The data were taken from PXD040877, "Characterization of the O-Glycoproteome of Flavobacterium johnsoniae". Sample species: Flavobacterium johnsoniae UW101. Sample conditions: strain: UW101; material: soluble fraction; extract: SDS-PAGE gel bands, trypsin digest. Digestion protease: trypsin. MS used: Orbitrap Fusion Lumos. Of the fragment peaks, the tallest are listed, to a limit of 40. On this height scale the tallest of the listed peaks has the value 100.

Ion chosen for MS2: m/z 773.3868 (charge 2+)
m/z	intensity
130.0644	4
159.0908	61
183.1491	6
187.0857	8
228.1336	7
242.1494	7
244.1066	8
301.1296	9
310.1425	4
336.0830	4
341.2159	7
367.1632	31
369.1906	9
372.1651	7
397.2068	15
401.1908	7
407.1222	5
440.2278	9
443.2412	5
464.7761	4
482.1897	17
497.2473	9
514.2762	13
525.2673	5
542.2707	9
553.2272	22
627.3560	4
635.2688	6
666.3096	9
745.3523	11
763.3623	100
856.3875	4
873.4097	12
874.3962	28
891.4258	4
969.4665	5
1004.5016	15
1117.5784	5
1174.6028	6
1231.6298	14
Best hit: AGWGGLLQPLADGM(+31.99)K, good
Mods: dioxidation on M14; Formula: C68H108N18O21S; Calculated mass: 1544.7657 Da; Bonds covered: 11 of 14; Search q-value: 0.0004; Protein: NADH-quinone oxidoreductase subunit H (nuoH, A5FKK0); Residues: 47-61; Taxon: Flavobacterium johnsoniae
Explained peaks:
130.0644	4	n/a
159.0908	61	W immonium
183.1491	6	n/a
187.0857	8	n/a
228.1336	7	GGL internal
242.1494	7	LQ internal
244.1066	8	GW internal
301.1296	9	GWG internal
310.1425	4	y2
336.0830	4	DGM(+31.99) internal
341.2159	7	GGLL internal
367.1632	31	y3
369.1906	9	n/a
372.1651	7	b4
397.2068	15	PLAD internal
401.1908	7	n/a
407.1222	5	ADGM(+31.99) internal
440.2278	9	n/a
443.2412	5	n/a
464.7761	4	n/a
482.1897	17	y4
497.2473	9	n/a
514.2762	13	a6
525.2673	5	n/a
542.2707	9	b6
553.2272	22	y5
627.3560	4	n/a
635.2688	6	n/a
666.3096	9	y6
745.3523	11	y7-H2O
763.3623	100	y7
856.3875	4	n/a
873.4097	12	y8-H2O
874.3962	28	y8-NH3
891.4258	4	y8
969.4665	5	n/a
1004.5016	15	y9
1117.5784	5	y10
1174.6028	6	y11
1231.6298	14	y12